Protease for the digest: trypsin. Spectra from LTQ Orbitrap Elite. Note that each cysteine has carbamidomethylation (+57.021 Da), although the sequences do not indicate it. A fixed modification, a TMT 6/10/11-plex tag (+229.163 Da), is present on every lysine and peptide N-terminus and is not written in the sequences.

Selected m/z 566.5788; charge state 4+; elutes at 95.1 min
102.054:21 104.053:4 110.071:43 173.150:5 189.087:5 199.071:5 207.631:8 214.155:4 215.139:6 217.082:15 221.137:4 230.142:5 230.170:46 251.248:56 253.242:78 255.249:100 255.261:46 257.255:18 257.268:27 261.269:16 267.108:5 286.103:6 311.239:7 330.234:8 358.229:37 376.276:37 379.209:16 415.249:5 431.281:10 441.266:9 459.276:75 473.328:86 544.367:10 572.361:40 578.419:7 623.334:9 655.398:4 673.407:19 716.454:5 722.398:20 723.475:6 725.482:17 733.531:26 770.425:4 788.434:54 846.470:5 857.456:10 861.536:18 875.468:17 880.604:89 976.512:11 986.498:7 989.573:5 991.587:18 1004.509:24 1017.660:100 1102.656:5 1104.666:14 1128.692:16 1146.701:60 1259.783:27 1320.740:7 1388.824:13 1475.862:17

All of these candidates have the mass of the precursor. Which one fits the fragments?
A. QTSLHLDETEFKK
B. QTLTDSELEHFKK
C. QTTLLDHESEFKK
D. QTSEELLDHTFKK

It is B, QTLTDSELEHFKK.

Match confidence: confident
What each peak is: E immonium 102.05 | H immonium 110.07 | internal TD-CO 189.09 | internal TD-H2O 199.07 | internal TL 215.14 | internal TD 217.08 | whole tag 230.17 | internal EH 267.11 | a1 330.23 | b1 358.23 | y1 376.28 | a2 431.28 | b2-H2O 441.27 | b2 459.28 | a3 544.37 | b3 572.36 | b4-H2O 655.40 | b4 673.41 | y2 733.53 | b5-H2O 770.43 | b5 788.43 | y10²⁺ 846.47 | b6-H2O 857.46 | b6 875.47 | y3 880.60 | a7 976.51 | b7-H2O 986.50 | b7 1004.51 | y4 1017.66 | y5-H2O 1128.69 | y5 1146.70 | y6 1259.78 | y7 1388.82 | y8 1475.86